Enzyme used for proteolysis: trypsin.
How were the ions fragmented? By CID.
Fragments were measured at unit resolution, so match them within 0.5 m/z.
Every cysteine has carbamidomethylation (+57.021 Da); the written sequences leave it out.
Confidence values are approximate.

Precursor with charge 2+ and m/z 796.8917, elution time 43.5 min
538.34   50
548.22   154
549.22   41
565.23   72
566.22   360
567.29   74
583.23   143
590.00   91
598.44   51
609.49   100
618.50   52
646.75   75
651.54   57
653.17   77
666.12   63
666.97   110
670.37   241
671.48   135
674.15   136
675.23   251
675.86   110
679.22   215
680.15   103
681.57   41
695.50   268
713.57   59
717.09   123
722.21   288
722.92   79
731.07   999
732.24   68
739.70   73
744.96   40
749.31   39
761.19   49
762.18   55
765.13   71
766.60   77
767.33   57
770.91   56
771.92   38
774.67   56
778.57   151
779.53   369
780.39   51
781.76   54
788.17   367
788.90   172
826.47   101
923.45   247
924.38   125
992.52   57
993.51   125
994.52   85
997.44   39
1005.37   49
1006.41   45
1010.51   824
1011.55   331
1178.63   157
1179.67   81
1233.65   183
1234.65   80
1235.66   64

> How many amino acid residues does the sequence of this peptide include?
The peptide has 17 residues.

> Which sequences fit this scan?
NEGGGPAPSRPGGVNLN
Probability: 99%

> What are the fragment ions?
y7 at 670.37; y8 at 826.47; y10 at 1010.51; y12 at 1178.63; y12^2 at 590.00; b7 at 583.23; b9 at 767.33; b10 at 923.45; b14 at 1233.65; y10-NH3 at 993.51; b7-H2O at 565.23; b7-NH3 at 566.22; b9-H2O at 749.31; b16^2 or y16-H2O^2 at 731.07; precursor-H2O^2 at 788.17; b7-NH3 13C at 567.29; y7 13C at 671.48; b10 13C at 924.38; y10-NH3 13C at 994.52; y10 13C at 1011.55; y12 13C at 1179.67; b14 13C at 1234.65

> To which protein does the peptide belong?
small monomeric GTPase (CGI_10016941, K1R1Q8), residues 184 to 200.

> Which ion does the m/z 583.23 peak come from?
The m/z 583.23 peak is b7, meaning the first 7 residues (NEGGGPA), charge 1+.

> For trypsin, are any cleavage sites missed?
No site was missed.

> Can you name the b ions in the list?
b7, b9, b10 and b14.